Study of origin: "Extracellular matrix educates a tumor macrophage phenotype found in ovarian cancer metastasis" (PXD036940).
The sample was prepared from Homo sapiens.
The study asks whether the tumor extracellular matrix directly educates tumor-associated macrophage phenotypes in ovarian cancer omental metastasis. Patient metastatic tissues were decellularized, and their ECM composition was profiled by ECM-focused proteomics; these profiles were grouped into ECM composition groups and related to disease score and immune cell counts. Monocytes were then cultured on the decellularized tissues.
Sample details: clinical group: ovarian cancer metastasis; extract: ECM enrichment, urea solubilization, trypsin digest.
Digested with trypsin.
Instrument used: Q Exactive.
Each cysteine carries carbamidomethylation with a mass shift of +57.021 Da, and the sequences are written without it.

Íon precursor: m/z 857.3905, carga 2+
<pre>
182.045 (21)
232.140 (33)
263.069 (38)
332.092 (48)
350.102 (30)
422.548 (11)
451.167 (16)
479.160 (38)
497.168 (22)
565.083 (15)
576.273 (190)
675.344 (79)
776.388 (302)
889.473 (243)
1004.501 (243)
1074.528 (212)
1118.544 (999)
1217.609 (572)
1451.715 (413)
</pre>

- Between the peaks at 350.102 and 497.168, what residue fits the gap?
  Peak-to-peak difference 147.066; matches phenylalanine (F), residue mass 147.068.

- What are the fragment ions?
  232.140 y2 +GR, 576.273 y5 +TQD, 675.344 y6 +V, 776.388 y7 +T, 889.473 y8 +L, 1004.501 y9 +D, 1118.544 y10 +N, 1217.609 y11 +V, 1451.715 y13 +SF, 263.069 b2 +N[+0.9840]M[+15.9949], 350.102 b3 +S, 497.168 b4 +F, 332.092 b3-H2O, 479.160 b4-H2O

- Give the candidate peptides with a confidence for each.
  * N[+0.9840]M[+15.9949]SFVNDLTVTQDGR, 0.99

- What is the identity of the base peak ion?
  The ion y10 gives the peak at m/z 1118.544; it corresponds to the last 10 residues (NDLTVTQDGR), charge 1+.

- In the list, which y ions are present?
  y2, y5, y6, y7, y8, y9, y10, y11 and y13.